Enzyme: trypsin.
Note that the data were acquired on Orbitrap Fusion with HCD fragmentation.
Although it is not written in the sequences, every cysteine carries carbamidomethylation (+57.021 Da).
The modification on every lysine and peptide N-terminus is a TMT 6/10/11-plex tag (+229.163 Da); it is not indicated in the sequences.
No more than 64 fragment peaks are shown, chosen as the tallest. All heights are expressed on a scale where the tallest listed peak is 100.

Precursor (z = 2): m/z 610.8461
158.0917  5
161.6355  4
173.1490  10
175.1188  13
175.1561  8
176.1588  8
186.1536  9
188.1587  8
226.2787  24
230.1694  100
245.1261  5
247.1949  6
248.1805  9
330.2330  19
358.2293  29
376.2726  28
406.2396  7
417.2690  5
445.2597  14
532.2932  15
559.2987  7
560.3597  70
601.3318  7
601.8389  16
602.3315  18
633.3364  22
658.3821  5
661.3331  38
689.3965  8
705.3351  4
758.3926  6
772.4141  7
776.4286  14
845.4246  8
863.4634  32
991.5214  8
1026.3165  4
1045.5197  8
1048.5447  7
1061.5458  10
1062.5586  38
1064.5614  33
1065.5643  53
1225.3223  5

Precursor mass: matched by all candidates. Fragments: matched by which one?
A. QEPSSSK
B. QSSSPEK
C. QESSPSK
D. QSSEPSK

Answer: D, QSSEPSK.

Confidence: 0.99
Labelled peaks: 230.1694 intact tag, 330.2330 a(1), 358.2293 b(1), 376.2726 y(1), 417.2690 a(2), 445.2597 b(2), 532.2932 b(3), 560.3597 y(3), 601.8389 p-H2O^2, 602.3315 p-NH3^2, 633.3364 a(4), 661.3331 b(4), 689.3965 y(4), 758.3926 b(5), 776.4286 y(5), 845.4246 b(6), 863.4634 y(6)